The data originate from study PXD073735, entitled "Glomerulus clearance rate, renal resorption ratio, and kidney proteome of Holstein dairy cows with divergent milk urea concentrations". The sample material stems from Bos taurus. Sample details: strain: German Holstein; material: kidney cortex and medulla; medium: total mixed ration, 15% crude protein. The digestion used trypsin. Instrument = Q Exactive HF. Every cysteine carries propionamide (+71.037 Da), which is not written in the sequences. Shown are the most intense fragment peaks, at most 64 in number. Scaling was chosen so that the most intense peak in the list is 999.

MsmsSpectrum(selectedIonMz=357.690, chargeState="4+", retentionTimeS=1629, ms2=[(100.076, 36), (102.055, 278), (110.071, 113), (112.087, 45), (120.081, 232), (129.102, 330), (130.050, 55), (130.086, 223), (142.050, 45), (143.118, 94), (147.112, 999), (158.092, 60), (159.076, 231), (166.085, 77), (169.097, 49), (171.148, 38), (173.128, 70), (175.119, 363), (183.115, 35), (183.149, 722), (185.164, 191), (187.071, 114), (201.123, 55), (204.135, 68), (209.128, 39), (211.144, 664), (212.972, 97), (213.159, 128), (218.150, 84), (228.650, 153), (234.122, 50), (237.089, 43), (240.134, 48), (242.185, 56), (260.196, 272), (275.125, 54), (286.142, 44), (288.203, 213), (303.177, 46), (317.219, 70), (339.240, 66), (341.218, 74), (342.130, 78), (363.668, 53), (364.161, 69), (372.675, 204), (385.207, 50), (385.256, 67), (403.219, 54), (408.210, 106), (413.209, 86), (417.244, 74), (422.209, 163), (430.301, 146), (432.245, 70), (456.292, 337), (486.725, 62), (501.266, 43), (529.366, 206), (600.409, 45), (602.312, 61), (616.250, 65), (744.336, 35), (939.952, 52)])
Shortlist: {"KHHPEDVEPALR": "99%"}
Modified residues: none
Calculated monoisotopic mass: 1426.7317 Da
Bond coverage: 6 of 11
Protein's organism: Bos taurus
Measured neutral mass: 1426.731 Da
Specificity: one end was not made by the enzyme
Interpreted peaks:
102.055	immonium E
110.071	immonium H
112.087	immonium R-NH3
158.092	y1-NH3
175.119	y1
228.650	y4^2+
288.203	y2
342.130	internal PED
363.668	b6-H2O^2+
364.161	b6-NH3^2+
372.675	b6^2+
385.207	b3-H2O
403.219	b3
422.209	b7^2+
456.292	y4
486.725	b8^2+
744.336	b6